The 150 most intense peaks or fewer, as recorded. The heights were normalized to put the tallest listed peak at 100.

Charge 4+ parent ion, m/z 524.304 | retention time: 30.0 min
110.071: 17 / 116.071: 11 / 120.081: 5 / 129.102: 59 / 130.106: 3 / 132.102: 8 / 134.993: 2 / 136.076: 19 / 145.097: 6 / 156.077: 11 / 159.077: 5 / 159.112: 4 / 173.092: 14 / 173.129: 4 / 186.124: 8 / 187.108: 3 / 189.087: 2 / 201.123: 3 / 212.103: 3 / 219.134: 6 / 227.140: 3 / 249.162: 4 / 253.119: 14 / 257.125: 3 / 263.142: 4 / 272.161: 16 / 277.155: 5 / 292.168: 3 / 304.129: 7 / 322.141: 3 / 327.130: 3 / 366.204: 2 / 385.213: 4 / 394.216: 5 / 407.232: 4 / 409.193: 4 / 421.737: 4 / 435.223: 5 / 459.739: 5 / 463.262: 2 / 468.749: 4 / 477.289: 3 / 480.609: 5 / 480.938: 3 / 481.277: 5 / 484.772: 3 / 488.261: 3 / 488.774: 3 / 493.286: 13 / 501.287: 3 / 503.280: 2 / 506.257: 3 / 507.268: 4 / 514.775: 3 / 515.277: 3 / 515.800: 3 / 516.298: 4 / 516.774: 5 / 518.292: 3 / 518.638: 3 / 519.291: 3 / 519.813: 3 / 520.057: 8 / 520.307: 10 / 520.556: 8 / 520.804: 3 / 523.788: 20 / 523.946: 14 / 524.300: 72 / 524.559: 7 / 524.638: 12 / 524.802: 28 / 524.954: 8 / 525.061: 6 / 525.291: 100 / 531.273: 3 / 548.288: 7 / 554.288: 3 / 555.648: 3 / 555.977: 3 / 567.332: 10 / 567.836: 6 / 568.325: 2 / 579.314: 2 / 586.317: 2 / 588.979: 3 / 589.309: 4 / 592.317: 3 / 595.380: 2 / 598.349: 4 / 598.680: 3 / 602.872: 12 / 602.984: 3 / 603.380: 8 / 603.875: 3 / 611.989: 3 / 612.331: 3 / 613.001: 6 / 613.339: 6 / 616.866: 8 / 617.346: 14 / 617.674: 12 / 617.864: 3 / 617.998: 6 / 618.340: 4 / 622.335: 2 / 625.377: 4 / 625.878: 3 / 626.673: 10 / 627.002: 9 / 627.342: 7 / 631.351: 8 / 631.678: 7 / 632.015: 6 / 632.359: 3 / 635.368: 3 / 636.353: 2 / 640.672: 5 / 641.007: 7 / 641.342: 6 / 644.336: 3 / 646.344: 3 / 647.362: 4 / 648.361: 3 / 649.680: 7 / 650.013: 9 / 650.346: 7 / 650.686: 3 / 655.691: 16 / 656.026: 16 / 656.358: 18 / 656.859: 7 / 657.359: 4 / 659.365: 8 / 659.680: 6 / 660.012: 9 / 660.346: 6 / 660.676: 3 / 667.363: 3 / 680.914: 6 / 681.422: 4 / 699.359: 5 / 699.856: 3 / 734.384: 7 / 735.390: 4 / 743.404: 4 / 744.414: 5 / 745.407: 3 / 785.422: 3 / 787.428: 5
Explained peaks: 156.077 y_1, 257.125 y_2, 548.288 y_4, 647.362 y_5, 734.384 y_6, 481.277 y_8++, 631.351 y_11++, 567.332 b_10++, 616.866 b_11++, 680.914 b_12++, 520.057 p-NH3++++, 110.071 imm H, 136.076 imm Y, 520.307 p-NH3++++ isotope, 520.556 p-NH3++++ 2nd isotope, 520.804 p-NH3++++ 3rd isotope, 567.836 b_10++ isotope, 648.361 y_5 isotope, 681.422 b_12++ isotope, 735.390 y_6 isotope
Ranked matches:
* PIRVNPRVSNVKSVYKTH - 0.99
Modified residues: none; Monoisotopic mass: 2093.1858 Da; Intensity explained: 14%; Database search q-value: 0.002; Organism: Homo sapiens

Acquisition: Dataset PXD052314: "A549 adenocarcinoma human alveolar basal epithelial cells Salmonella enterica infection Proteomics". Species listed for the study: Escherichia coli and Homo sapiens. The study asks whether proteasome-derived peptides act as antimicrobial defense peptides and how proteasome composition changes during bacterial infection. A549 lung epithelial cells were infected with Salmonella enterica for 1 or 4 hours in triplicate and analysed by whole-cell shotgun proteomics, peptidomics of proteasome-derived peptides (MAPP) and proteasome pull-down proteomics. Recorded for this sample: strain: A549; material: cells. Peptides analyzed as is, no protease digest. Data were collected with HCD fragmentation on Orbitrap Exploris 480.